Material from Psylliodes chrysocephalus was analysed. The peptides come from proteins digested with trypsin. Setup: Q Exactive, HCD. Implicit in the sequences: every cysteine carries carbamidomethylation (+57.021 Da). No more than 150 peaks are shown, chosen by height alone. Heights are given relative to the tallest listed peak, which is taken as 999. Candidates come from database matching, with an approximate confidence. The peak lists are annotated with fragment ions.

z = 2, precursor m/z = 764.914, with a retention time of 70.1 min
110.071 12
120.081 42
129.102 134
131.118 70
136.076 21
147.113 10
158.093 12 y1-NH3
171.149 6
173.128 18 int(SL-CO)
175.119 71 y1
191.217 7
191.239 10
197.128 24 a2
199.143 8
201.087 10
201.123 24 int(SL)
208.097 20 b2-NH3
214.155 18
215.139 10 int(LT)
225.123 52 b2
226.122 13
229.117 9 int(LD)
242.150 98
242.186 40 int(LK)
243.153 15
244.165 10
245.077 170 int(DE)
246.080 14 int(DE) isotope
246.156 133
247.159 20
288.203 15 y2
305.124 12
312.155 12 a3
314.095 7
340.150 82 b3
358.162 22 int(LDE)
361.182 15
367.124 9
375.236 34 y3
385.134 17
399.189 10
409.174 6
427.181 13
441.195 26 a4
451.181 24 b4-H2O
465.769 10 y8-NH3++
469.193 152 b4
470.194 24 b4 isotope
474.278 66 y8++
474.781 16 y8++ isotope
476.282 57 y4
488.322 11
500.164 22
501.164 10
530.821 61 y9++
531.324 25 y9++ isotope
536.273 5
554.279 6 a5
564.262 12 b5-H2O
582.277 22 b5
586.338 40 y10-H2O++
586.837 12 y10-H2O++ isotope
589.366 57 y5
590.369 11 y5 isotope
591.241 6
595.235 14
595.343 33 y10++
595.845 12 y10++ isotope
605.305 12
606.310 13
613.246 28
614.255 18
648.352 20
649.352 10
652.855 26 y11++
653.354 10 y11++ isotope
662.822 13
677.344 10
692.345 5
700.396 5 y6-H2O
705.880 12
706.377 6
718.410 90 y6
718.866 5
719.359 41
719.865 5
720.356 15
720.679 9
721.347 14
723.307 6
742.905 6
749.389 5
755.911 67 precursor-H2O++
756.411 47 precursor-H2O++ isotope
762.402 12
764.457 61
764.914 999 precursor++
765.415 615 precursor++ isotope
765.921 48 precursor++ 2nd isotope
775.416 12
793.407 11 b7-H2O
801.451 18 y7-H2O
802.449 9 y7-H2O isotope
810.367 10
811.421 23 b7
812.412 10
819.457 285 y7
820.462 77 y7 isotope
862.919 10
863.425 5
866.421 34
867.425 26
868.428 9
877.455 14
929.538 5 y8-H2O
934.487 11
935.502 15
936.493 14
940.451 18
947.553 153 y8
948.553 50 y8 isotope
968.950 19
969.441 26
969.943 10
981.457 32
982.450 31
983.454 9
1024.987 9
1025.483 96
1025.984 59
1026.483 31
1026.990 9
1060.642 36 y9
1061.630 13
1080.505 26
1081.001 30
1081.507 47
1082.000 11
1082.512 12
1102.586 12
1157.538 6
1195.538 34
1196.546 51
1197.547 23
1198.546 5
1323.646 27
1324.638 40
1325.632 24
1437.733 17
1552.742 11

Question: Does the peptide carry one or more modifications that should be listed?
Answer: Yes, the following: cyclisation to pyroglutamate on the N-terminus.

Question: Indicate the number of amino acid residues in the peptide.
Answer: It contains 13 residues.

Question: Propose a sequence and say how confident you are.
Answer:
  (-17.03)-QLDELKTELTSLR	0.99

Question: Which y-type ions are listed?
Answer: y1, y2, y3, y4, y5, y6, y7, y8, y9, y10 and y11.

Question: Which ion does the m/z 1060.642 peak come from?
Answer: The annotation at m/z 1060.642 is y9, which stands for the last 9 residues (LKTELTSLR), charge 1+.

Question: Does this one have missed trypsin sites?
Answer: Missed sites: 1, after K6.

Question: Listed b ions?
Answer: b2, b3, b4, b5 and b7.